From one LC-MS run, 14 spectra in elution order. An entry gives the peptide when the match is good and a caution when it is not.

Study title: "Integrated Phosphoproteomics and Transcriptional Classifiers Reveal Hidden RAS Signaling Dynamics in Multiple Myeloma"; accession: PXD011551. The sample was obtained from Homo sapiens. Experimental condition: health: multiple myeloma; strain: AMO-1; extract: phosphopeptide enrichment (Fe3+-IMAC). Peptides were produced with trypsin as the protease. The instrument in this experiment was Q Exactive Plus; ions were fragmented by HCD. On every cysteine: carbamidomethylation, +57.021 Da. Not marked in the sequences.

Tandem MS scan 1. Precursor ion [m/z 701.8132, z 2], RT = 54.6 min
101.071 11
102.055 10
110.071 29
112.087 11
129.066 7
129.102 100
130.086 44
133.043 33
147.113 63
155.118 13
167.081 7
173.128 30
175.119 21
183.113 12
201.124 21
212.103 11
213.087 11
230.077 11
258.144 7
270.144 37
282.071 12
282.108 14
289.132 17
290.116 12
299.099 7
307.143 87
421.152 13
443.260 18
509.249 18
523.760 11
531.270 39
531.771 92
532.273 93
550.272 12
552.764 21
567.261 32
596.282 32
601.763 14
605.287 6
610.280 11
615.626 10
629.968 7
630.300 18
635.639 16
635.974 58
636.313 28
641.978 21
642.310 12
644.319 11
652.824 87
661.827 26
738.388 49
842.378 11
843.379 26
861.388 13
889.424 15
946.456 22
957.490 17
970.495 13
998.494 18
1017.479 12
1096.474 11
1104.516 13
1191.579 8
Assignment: LSSAGPRS(ph)PYCK, very high, 99%
Chemical formula: C56H92N17O21PS
Observed mass: 1401.612 Da
Order not fixed by the main ion series: L1-S2, S3-S8, P9-Y10
Peaks accounted for: 101.071 [int(AG-CO)], 112.087 [immonium R-NH3], 129.066 [int(AG)], 129.102 [y1-H2O], 130.086 [y1-NH3], 133.043 [immonium C(cam)], 147.113 [y1], 173.128 [a2], 183.113 [b2-H2O], 201.124 [b2], 270.144 [b3-H2O], 289.132 [y2-H2O], 290.116 [y2-NH3], 307.143 [y2], 421.152 [int(PYC)], 509.249 [y9-H3PO4²⁺], 552.764 [y10-H3PO4²⁺], 567.261 [y4], 596.282 [y11-H3PO4²⁺], 601.763 [y10²⁺], 652.824 [prec-H3PO4²⁺], 738.388 [b8-H3PO4], 889.424 [y7-H3PO4], 946.456 [y8-H3PO4], 998.494 [b10-H3PO4], 1096.474 [b10], 1104.516 [y10-H3PO4]

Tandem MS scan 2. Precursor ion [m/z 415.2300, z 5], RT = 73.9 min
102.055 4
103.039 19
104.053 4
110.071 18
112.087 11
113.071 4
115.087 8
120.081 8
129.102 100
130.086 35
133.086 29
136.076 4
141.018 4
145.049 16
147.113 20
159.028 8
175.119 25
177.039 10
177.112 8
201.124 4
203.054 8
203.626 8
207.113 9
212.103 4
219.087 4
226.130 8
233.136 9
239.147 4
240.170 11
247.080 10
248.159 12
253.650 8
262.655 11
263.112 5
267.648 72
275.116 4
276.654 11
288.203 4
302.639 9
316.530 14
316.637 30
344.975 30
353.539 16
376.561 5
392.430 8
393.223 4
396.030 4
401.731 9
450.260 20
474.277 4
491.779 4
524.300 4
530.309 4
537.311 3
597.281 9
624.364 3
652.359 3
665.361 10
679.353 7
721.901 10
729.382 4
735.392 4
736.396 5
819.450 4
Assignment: KKPNATRPVT(ph)PPRGMITK, high, 90%
Chemical formula: C87H155N28O26PS
Observed mass: 2071.114 Da
Order not fixed by the main ion series: P3-T10, P12-I16
Peaks accounted for: 104.053 [immonium M], 112.087 [immonium R-NH3], 129.102 [b2²⁺], 130.086 [y1-NH3], 147.113 [y1], 240.170 [b2-NH3], 248.159 [y2], 393.223 [y7-NH3²⁺], 401.731 [y7²⁺], 450.260 [y8²⁺], 474.277 [y4-H2O], 491.779 [y9-H3PO4²⁺], 652.359 [int(PPRGMI)]

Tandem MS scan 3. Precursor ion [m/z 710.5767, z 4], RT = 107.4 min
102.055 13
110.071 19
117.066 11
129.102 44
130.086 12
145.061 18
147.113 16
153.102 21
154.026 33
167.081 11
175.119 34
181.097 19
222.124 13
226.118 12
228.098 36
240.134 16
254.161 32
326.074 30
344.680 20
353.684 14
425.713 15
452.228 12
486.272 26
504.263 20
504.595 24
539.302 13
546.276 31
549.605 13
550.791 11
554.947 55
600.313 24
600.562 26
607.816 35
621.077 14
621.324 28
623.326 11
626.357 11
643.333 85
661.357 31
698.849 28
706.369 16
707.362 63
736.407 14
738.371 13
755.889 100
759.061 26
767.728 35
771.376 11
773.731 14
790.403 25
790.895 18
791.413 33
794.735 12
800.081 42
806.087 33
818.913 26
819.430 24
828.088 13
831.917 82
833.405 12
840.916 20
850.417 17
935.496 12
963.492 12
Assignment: SGT(ph)PPRQGSITS(ph)PQANEQSVTPQRR, high, 90% / S(ph)GTPPRQGSITS(ph)PQANEQSVTPQRR, very low, 5%
Chemical formula: C109H185N39O46P2
Observed mass: 2838.278 Da
Order not fixed by the main ion series: S1-G2, P4-S12, Q18-R24
Peaks accounted for (first sequence): 102.055 [immonium E], 117.066 [a2], 145.061 [b2], 175.119 [y1], 228.098 [b3-H3PO4], 326.074 [b3], 353.684 [b7-H3PO4²⁺], 425.713 [b9-H3PO4²⁺], 486.272 [y8²⁺], 504.263 [y13³⁺], 504.595 [y13³⁺ M+1], 539.302 [y4-NH3], 550.791 [y9²⁺], 607.816 [y10²⁺], 623.326 [int(PPRQGS)], 643.333 [y11²⁺], 698.849 [y12-NH3²⁺], 706.369 [b7-H3PO4], 707.362 [y12²⁺], 755.889 [y13²⁺], 790.403 [y14-H3PO4²⁺], 840.916 [y15-H3PO4²⁺], 850.417 [b9-H3PO4], 963.492 [b10-H3PO4]

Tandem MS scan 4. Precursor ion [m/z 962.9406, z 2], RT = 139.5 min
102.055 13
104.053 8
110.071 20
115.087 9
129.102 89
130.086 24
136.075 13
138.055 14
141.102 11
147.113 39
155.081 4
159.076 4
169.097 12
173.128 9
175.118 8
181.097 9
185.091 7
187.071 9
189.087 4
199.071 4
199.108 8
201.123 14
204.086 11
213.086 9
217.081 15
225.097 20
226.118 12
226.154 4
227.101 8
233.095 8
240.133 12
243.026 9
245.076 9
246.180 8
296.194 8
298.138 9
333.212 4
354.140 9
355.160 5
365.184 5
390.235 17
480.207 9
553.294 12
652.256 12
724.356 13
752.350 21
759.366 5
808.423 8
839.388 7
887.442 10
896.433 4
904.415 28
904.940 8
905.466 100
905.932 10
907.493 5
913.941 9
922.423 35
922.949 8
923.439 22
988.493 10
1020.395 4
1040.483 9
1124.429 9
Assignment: LSLEGDHST(ph)PPSAYGSVK, very high, 98%
Chemical formula: C80H126N21O32P
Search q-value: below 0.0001
Observed mass: 1923.867 Da
Order not fixed by the main ion series: L1-S2, L3-H7, P11-A13
Peaks accounted for: 102.055 [immonium E], 110.071 [immonium H], 129.102 [y1-H2O], 130.086 [y1-NH3], 136.075 [immonium Y], 147.113 [y1], 159.076 [int(SA)], 173.128 [a2], 185.091 [int(PS)], 187.071 [int(EG)], 201.123 [b2], 225.097 [int(HS)], 246.180 [y2], 296.194 [b3-H2O], 333.212 [y3], 390.235 [y4], 553.294 [y5], 724.356 [a7], 752.350 [b7], 808.423 [y8], 839.388 [b8], 905.466 [y9], 913.941 [prec-H3PO4²⁺], 922.423 [b9-H3PO4], 988.493 [y10-H3PO4], 1020.395 [b9]

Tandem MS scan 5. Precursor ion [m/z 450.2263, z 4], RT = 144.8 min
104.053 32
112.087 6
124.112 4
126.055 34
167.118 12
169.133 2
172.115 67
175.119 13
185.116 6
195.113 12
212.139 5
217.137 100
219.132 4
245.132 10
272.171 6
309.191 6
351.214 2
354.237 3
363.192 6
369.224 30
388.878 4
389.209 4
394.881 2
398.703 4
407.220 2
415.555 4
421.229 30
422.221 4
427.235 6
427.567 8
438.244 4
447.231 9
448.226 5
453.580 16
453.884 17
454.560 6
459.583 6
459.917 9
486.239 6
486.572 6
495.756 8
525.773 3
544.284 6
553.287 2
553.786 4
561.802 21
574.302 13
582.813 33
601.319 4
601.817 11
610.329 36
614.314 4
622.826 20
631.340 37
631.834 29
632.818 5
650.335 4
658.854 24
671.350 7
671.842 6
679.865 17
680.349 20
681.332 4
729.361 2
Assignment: MLPPPPMWRRS(ph)PPR, very high, 99%
Chemical formula: C78H125N24O19PS2
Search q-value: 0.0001
Observed mass: 1796.876 Da
Order not fixed by the main ion series: M1-L2, P5-R9
Peaks accounted for: 104.053 [immonium M], 112.087 [immonium R-NH3], 167.118 [int(PP-CO)], 175.119 [y1], 185.116 [y3²⁺], 195.113 [int(PP)], 217.137 [a2], 245.132 [b2], 272.171 [y2], 351.214 [y3-H2O], 369.224 [y3], 421.229 [b4-H2O], 438.244 [y4-H3PO4], 453.884 [y10³⁺], 486.239 [y11³⁺], 486.572 [y11³⁺ M+1], 553.786 [b9²⁺], 582.813 [y9-H3PO4²⁺], 622.826 [b10-H2O²⁺], 631.340 [y10-H3PO4²⁺], 631.834 [b10²⁺], 679.865 [y11-H3PO4²⁺]

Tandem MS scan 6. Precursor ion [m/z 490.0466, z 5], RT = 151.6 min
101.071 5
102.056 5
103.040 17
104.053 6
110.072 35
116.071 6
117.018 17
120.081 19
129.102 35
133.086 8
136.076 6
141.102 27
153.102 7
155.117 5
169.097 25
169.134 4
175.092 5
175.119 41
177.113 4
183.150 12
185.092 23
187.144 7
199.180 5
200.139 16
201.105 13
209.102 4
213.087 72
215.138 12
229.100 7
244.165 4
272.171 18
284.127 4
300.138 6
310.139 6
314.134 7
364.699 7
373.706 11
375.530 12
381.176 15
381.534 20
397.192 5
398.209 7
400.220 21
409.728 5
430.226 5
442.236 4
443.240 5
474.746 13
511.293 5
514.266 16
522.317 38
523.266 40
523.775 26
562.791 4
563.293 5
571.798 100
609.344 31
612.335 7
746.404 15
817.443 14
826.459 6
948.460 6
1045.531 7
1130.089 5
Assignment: AKS(ph)ELTLTPDPAPPMAHSPLHR, low, 60% / AKSELTLT(ph)PDPAPPMAHSPLHR, very low, 25% / AKSELT(ph)LTPDPAPPMAHSPLHR, very low, 15%
Observed mass: 2445.197 Da
Peaks accounted for (first sequence): 102.056 [immonium E], 104.053 [immonium M], 110.072 [immonium H], 141.102 [int(PA-CO)], 169.097 [int(PA)], 175.119 [y1], 185.092 [int(SP)], 187.144 [int(LT-CO)], 200.139 [b2], 201.105 [int(PM-CO)], 209.102 [int(AH)], 213.087 [int(PD)], 215.138 [int(LT)], 229.100 [int(PM)], 300.138 [int(PMA)], 310.139 [int(PDP)], 314.134 [int(TPD)], 364.699 [y6-H2O²⁺], 373.706 [y6²⁺], 381.176 [int(PDPA)], 381.534 [y10³⁺], 397.192 [int(APPM)], 400.220 [y7-H2O²⁺], 474.746 [y8²⁺], 511.293 [b5-H3PO4], 514.266 [y9-H2O²⁺], 522.317 [y4], 523.266 [y9²⁺], 562.791 [y10-H2O²⁺], 563.293 [y10-H2O²⁺ M+1], 571.798 [y10²⁺], 609.344 [y5], 612.335 [b6-H3PO4], 746.404 [y6], 817.443 [y7], 826.459 [b8-H3PO4], 1045.531 [y9]

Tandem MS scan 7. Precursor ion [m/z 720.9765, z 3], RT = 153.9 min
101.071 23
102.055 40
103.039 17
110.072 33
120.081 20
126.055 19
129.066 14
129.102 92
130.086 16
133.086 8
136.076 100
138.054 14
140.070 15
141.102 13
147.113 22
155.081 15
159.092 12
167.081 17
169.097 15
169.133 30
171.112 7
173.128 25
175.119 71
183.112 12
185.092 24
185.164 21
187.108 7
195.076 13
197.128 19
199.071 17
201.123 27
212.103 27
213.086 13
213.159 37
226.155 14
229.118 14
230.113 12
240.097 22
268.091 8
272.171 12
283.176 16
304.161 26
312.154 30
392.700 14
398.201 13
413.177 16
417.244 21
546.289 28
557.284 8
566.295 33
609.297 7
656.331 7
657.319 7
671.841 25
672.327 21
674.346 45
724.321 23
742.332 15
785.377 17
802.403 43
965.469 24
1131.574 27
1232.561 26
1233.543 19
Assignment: QTS(ph)GGPVDASSEYQQELER, very low, 35% / QTSGGPVDASS(ph)EYQQELER, very low, 35% / QTSGGPVDAS(ph)SEYQQELER, very low, 30%
Observed mass: 2159.908 Da
Peaks accounted for (first sequence): 101.071 [a1], 102.055 [immonium E], 136.076 [immonium Y], 175.119 [y1], 212.103 [b2-H2O], 213.086 [b2-NH3], 230.113 [b2], 304.161 [y2], 312.154 [int(PVD)], 392.700 [y6-H2O²⁺], 413.177 [b5-H3PO4], 417.244 [y3], 546.289 [y4], 609.297 [b7-H3PO4], 656.331 [y5-H2O], 657.319 [y5-NH3], 674.346 [y5], 724.321 [b8-H3PO4], 785.377 [y6-NH3], 802.403 [y6], 965.469 [y7]

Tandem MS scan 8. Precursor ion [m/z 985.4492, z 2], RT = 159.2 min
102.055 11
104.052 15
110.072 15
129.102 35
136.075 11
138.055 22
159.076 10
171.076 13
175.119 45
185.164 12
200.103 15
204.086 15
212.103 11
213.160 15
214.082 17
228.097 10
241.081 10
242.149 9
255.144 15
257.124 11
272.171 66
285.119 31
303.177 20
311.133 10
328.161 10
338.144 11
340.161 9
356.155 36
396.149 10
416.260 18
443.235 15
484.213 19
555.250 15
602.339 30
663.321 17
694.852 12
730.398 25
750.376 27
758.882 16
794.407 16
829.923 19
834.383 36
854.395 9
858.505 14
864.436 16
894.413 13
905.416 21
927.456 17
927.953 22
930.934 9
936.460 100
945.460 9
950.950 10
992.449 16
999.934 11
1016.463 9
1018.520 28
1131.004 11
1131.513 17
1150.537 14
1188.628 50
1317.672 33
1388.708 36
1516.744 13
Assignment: SGS(ph)AAQAEGLCKQWLQR, high, 90% / S(ph)GSAAQAEGLCKQWLQR, very low, 10%
Chemical formula: C79H129N26O29PS
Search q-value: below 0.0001
Observed mass: 1968.884 Da
Order not fixed by the main ion series: S1-S3, G9-L10, C11-K12
Peaks accounted for (first sequence): 102.055 [immonium E], 175.119 [y1], 200.103 [int(AQ)], 214.082 [b3-H3PO4], 242.149 [int(LQ)], 285.119 [b4-H3PO4], 303.177 [y2], 356.155 [b5-H3PO4], 416.260 [y3], 484.213 [b6-H3PO4], 555.250 [b7-H3PO4], 602.339 [y4], 694.852 [y11²⁺], 730.398 [y5], 750.376 [y12-NH3²⁺], 758.882 [y12²⁺], 794.407 [y13²⁺], 829.923 [y14²⁺], 854.395 [b10-H3PO4], 864.436 [y15-H3PO4²⁺], 936.460 [prec-H3PO4²⁺], 1018.520 [y7], 1188.628 [y9], 1317.672 [y10], 1388.708 [y11]

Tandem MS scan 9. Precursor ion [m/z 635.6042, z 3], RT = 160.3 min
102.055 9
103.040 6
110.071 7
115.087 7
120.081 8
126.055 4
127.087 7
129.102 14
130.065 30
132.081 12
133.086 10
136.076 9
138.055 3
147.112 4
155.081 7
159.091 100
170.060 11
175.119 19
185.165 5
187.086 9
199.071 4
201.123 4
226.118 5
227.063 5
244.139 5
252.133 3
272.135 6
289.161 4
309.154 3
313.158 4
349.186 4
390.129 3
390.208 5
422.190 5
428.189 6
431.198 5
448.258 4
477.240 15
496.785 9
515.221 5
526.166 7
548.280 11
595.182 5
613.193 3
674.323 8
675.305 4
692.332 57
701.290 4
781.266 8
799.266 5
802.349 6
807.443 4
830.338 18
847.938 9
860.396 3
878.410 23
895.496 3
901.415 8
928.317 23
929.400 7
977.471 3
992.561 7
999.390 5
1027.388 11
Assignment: RSS(ph)DSWEVWGSASTNR, moderate, 80% / RS(ph)SDSWEVWGSASTNR, very low, 20%
Observed mass: 1903.791 Da
Peaks accounted for (first sequence): 102.055 [immonium E], 159.091 [immonium W], 175.119 [y1], 244.139 [b2], 272.135 [y2-NH3], 289.161 [y2], 309.154 [y6-H2O²⁺], 313.158 [b3-H3PO4], 390.208 [y3], 428.189 [b4-H3PO4], 431.198 [y8-NH3²⁺], 477.240 [y4], 515.221 [b5-H3PO4], 526.166 [b4], 548.280 [y5], 595.182 [b5-H2O], 613.193 [b5], 674.323 [y7-H2O], 675.305 [y7-NH3], 692.332 [y7], 701.290 [b6-H3PO4], 781.266 [b6-H2O], 799.266 [b6], 830.338 [b7-H3PO4], 860.396 [y8-H2O], 878.410 [y8], 928.317 [b7], 929.400 [b8-H3PO4], 977.471 [y9], 999.390 [a8], 1027.388 [b8]

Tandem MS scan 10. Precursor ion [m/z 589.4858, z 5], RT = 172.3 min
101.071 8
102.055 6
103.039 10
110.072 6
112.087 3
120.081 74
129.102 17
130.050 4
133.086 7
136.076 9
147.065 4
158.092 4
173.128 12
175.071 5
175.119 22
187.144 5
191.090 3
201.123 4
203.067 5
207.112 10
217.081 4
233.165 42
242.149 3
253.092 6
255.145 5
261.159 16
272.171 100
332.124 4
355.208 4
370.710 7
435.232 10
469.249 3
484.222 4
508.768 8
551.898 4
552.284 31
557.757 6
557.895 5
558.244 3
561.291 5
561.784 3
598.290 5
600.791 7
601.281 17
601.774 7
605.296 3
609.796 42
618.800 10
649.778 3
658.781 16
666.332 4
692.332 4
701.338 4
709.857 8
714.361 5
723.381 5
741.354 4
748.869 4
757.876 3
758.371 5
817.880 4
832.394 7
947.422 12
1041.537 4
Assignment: LFLDHDKTLQTDSIDSFETQRT(ph)PR, high, 95%
Chemical formula: C124H196N35O46P
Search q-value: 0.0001
Observed mass: 2942.393 Da
Order not fixed by the main ion series: L1-F2, L3-D6, T8-D12, E18-T22
Peaks accounted for: 101.071 [immonium Q], 102.055 [immonium E], 110.072 [immonium H], 112.087 [immonium R-NH3], 120.081 [immonium F], 158.092 [y1-NH3], 173.128 [int(SI-CO)], 175.071 [int(DS-CO)], 175.119 [y1], 201.123 [int(SI)], 203.067 [int(DS)], 217.081 [int(TD)], 233.165 [a2], 242.149 [int(LQ)], 253.092 [int(DH)], 255.145 [y2-NH3], 261.159 [b2], 272.171 [y2], 355.208 [y3-H3PO4], 370.710 [y6-H3PO4²⁺], 435.232 [b7²⁺], 484.222 [y7²⁺], 508.768 [y8-H3PO4²⁺], 552.284 [y9-H3PO4²⁺], 557.757 [y8²⁺], 601.281 [y9²⁺], 609.796 [y10-H3PO4²⁺], 649.778 [y10-H2O²⁺], 658.781 [y10²⁺], 666.332 [y11-H3PO4²⁺], 709.857 [y12-H3PO4²⁺], 714.361 [b12²⁺], 741.354 [b6], 748.869 [b13-H2O²⁺], 757.876 [b13²⁺], 758.371 [b13²⁺ M+1], 817.880 [y14-H3PO4²⁺]

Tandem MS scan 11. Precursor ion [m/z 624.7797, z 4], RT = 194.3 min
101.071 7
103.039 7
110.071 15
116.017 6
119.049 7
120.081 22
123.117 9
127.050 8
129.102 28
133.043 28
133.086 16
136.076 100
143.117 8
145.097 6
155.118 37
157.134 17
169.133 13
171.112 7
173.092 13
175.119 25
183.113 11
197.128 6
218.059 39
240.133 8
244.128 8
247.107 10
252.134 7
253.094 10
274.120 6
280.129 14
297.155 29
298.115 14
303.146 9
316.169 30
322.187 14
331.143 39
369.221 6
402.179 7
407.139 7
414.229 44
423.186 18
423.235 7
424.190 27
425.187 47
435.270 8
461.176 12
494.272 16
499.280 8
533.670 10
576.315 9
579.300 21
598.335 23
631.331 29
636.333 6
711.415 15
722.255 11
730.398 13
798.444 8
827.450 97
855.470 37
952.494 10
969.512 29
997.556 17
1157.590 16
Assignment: NNS(ph)YTCYTAAICGLPVHATFR, moderate, 80% / NNSYTCY(ph)TAAICGLPVHATFR, very low, 10% / NNSYTCYT(ph)AAICGLPVHATFR, very low, 5%
Observed mass: 2495.090 Da
Peaks accounted for (first sequence): 110.071 [immonium H], 120.081 [immonium F], 133.043 [immonium C(cam)], 136.076 [immonium Y], 143.117 [int(GL-CO)], 145.097 [int(TA-CO)], 169.133 [int(PV-CO)], 171.112 [int(GL)], 173.092 [int(TA)], 175.119 [y1], 197.128 [int(PV)], 218.059 [int(CG)], 244.128 [int(TAA)], 274.120 [int(IC)], 298.115 [b3-H3PO4], 316.169 [y5²⁺], 322.187 [y2], 331.143 [int(ICG)], 402.179 [int(AICG)], 414.229 [y7²⁺], 423.235 [y3], 461.176 [b4-H3PO4], 494.272 [y4], 499.280 [y9²⁺], 579.300 [y10²⁺], 631.331 [y5], 722.255 [b6-H3PO4], 730.398 [y6], 827.450 [y7], 997.556 [y9], 1157.590 [y10]

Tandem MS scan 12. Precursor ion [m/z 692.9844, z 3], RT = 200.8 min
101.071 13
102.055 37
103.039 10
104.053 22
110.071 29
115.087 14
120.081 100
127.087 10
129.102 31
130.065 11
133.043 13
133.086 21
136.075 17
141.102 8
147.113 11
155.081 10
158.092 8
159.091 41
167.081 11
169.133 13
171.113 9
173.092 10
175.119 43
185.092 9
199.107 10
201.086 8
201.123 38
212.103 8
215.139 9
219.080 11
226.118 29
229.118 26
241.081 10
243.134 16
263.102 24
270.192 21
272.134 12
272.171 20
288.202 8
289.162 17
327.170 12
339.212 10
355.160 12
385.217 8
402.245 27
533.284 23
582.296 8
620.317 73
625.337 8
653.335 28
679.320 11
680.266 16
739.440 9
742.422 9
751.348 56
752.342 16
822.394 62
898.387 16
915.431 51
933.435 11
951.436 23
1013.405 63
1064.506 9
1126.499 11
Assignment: RLS(ph)ENAFDLEAMSMLNR, high, 90%
Chemical formula: C83H138N25O31PS2
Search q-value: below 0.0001
Observed mass: 2075.931 Da
Order not fixed by the main ion series: R1-L2, S3-N5, A6-F7
Peaks accounted for: 102.055 [immonium E], 104.053 [immonium M], 120.081 [immonium F], 127.087 [b2-NH3²⁺], 158.092 [y1-NH3], 173.092 [int(EA-CO)], 175.119 [y1], 201.086 [int(EA)], 201.123 [int(DL-CO)], 215.139 [int(LE-CO)], 219.080 [int(MS)], 229.118 [int(DL)], 243.134 [int(LE)], 263.102 [int(FD)], 270.192 [b2], 272.134 [y2-NH3], 289.162 [y2], 327.170 [b6-H3PO4²⁺], 339.212 [b3-H3PO4], 385.217 [y3-NH3], 402.245 [y3], 533.284 [y4], 582.296 [b5-H3PO4], 620.317 [y5], 653.335 [b6-H3PO4], 680.266 [b5], 751.348 [y6], 822.394 [y7], 898.387 [b7], 915.431 [b8-H3PO4], 933.435 [y8-H2O], 951.436 [y8], 1013.405 [b8], 1064.506 [y9], 1126.499 [b9]

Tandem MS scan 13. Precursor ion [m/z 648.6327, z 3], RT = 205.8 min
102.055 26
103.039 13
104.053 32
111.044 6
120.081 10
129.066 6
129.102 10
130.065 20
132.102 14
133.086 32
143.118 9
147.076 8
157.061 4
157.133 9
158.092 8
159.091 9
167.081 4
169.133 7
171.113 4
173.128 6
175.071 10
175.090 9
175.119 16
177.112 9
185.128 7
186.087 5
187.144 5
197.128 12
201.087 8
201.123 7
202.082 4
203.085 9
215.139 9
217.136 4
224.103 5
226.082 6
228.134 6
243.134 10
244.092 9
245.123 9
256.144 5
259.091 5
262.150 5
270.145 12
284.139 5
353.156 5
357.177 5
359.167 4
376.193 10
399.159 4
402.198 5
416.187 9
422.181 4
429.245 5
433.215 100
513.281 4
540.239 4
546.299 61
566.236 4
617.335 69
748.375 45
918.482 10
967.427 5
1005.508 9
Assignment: SSLNSS(ph)PWSGLMALGNSR, low, 55% / SSLNS(ph)SPWSGLMALGNSR, very low, 30% / something unlisted, very low, 15%
Observed mass: 1942.876 Da
Peaks accounted for (first sequence): 104.053 [immonium M], 143.118 [int(GL-CO)], 147.076 [a2], 157.061 [b2-H2O], 157.133 [int(AL-CO)], 158.092 [y1-NH3], 159.091 [immonium W], 171.113 [int(GL)], 173.128 [int(SL-CO)], 175.071 [b2], 175.090 [int(MA-CO)], 175.119 [y1], 185.128 [int(AL)], 201.123 [int(SL)], 202.082 [int(NS)], 203.085 [int(MA)], 228.134 [int(LN)], 245.123 [y2-NH3], 256.144 [int(PW-CO)], 262.150 [y2], 270.145 [b3-H2O], 284.139 [int(PW)], 359.167 [y3-NH3], 376.193 [y3], 402.198 [b4], 416.187 [y4-NH3], 433.215 [y4], 546.299 [y5], 617.335 [y6], 748.375 [y7], 918.482 [y9], 1005.508 [y10]

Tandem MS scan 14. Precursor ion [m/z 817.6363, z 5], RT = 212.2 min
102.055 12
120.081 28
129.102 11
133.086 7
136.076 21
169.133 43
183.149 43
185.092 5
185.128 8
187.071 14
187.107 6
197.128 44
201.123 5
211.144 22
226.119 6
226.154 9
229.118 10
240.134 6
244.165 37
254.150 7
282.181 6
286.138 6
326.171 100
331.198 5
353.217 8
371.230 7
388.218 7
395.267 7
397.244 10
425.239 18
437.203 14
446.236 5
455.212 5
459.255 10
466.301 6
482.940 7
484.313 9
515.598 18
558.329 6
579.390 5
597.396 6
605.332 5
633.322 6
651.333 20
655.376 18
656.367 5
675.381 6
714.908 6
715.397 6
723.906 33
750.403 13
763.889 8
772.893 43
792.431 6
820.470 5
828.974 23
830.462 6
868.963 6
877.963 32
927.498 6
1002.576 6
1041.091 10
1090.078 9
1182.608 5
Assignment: LASVLLYSDYGIGEVPVEPLDVPLPSTIRPAS(ph)PVAGSPK, moderate, 65% / LASVLLYSDYGIGEVPVEPLDVPLPS(ph)TIRPASPVAGSPK, very low, 15% / LASVLLYSDYGIGEVPVEPLDVPLPST(ph)IRPASPVAGSPK, very low, 10%
Observed mass: 4083.145 Da
Peaks accounted for (first sequence): 102.055 [immonium E], 129.102 [y1-H2O], 136.076 [immonium Y], 169.133 [int(VP-CO)], 183.149 [int(PL-CO)], 185.092 [int(PS)], 185.128 [b2], 187.071 [int(GE)], 187.107 [int(SV)], 197.128 [int(VP)], 201.123 [int(EV-CO)], 211.144 [int(PL)], 226.154 [y2-H2O], 229.118 [int(EV)], 244.165 [y2], 254.150 [b3-H2O], 286.138 [int(GEV)], 326.171 [int(EVP)], 331.198 [y3], 353.217 [b4-H2O], 371.230 [b4], 388.218 [y4], 425.239 [int(EVPV)], 455.212 [int(EPLD)], 459.255 [y5], 466.301 [b5-H2O], 484.313 [b5], 515.598 [y15³⁺], 558.329 [y6], 579.390 [b6-H2O], 597.396 [b6], 651.333 [int(PVEPLD)], 655.376 [y7], 675.381 [y14-H3PO4²⁺], 723.906 [y15-H3PO4²⁺], 763.889 [y15-H2O²⁺], 772.893 [y15²⁺], 828.974 [y17-H3PO4²⁺], 868.963 [y17-H2O²⁺], 877.963 [y17²⁺], 927.498 [y18²⁺], 1041.091 [y21-H3PO4²⁺], 1090.078 [y21²⁺], 1182.608 [b11]